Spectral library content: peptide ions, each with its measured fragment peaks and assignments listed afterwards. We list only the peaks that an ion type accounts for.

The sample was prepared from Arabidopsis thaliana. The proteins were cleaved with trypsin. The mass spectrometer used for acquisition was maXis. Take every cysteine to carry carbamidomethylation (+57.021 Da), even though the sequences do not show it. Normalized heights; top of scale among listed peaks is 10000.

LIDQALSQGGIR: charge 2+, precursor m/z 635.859
{216.098, 1266} [internal-SQ]
{227.177, 725} [b2+]
{229.117, 748} [internal-ID]
{244.092, 1101} [internal-DQ]
{315.128, 1868} [internal-DQA]
{342.203, 892} [b3+]
{402.245, 1294} [y4+]
{428.213, 939} [internal-IDQA]
{530.305, 1543} [y5+]
{600.306, 807} [y6-NH3+]
{617.336, 5918} [y6+]
{730.419, 5796} [y7+]
{801.457, 6641} [y8+]
{912.492, 1394} [y9-NH3+]
{929.515, 4272} [y9+]
{1027.511, 925} [y10-NH3+]
{1044.543, 10000} [y10+]
Certainty: 0.99

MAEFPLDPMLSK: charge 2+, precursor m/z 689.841
{234.145, 1558} [y2+]
{314.120, 1274} [b3-H2O+]
{326.170, 1266} [internal-PLD]
{332.126, 9201} [b3+]
{347.231, 1515} [y3+]
{429.213, 1673} [internal-PMLS]
{450.746, 3640} [y8++]
{478.266, 1204} [y4+]
{575.323, 10000} [y5+]
{667.350, 1609} [internal-PLDPML]
{803.429, 1255} [y7+]
{900.486, 9861} [y8+]
{1047.557, 1336} [y9+]
Certainty: 0.99